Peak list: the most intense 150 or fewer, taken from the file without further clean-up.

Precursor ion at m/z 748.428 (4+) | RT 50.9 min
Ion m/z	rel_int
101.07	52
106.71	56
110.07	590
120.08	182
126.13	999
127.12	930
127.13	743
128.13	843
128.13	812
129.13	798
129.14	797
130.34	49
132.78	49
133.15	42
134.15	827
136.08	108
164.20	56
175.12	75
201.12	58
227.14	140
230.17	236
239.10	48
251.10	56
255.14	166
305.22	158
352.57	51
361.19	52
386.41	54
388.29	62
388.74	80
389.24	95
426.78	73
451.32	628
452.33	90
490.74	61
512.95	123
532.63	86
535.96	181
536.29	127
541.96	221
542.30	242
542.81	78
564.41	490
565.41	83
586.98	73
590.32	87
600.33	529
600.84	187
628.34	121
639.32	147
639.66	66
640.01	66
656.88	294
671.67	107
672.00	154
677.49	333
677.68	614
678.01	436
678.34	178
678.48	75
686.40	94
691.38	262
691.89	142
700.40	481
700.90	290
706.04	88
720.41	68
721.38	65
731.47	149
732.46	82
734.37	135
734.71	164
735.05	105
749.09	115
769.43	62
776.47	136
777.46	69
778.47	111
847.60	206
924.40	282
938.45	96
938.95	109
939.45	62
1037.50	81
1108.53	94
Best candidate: (tmtpro)-K(tmtpro)DMTDISHSYEDLGLLLK(tmtpro) (99%)
Explained intensity: 77%
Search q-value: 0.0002
Taxon: Mus musculus
Order not shown by the fragments: K1-D2, M3-T4, Y10-E11
Fragment ions:
110.07 → immonium H
126.13 → reporter
127.12 → reporter
127.13 → reporter
128.13 → reporter
128.13 → reporter
129.13 → reporter
129.14 → reporter
133.15 → reporter
134.15 → reporter
136.08 → immonium Y
201.12 → int IS
251.10 → int SY
305.22 → tag ion
426.78 → b2++
451.32 → y1
452.33 → y1 isotope
512.95 → b8+++
541.96 → b9+++
542.30 → b9+++ isotope
542.81 → b4++
564.41 → y2
565.41 → y2 isotope
600.33 → b5++
600.84 → b5++ isotope
639.32 → b11+++
639.66 → b11+++ isotope
656.88 → b6++
677.49 → y3
677.68 → b12+++
678.01 → b12+++ isotope
678.34 → b12+++ 2nd isotope
691.38 → b7-H2O++
691.89 → b7-NH3++
700.40 → b7++
700.90 → b7++ isotope
734.37 → b14+++
734.71 → b14+++ isotope
735.05 → b14+++ 2nd isotope
847.60 → y5

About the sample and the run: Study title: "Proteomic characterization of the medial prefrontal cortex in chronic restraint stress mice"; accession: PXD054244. Species of origin: Mus musculus. Sample details: material: medial prefrontal cortex. The proteins had been digested by trypsin. Analysis was carried out on Orbitrap Fusion Lumos.